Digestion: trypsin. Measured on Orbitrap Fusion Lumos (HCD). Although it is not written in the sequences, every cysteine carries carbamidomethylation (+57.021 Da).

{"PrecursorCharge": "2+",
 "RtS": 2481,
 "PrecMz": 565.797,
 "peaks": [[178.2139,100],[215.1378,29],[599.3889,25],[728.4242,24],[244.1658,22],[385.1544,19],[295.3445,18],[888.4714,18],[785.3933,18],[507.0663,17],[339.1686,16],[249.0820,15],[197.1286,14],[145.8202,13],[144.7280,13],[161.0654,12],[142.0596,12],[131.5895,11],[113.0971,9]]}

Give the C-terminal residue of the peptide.
K, lysine.

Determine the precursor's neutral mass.
The neutral mass is 1129.579 Da, from (m/z − 1.00728) × 2.

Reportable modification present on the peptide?
Yes. Reportable: a diglycine remnant of ubiquitin on K6.

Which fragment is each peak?
- 215.1378: a2
- 599.3889: y4
- 728.4242: y5
- 244.1658: y2
- 385.1544: b3-H2O
- 888.4714: y6

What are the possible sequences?
ELCELK[GG]PK
Conf.: 0.98

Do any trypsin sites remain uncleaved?
Count: 0.

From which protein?
Cysteine and histidine-rich domain-containing protein 1 (CHORDC1, Q9UHD1), residues 84 to 91.

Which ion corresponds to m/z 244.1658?
What appears at m/z 244.1658 is y2, namely the last 2 residues (PK), charge 1+.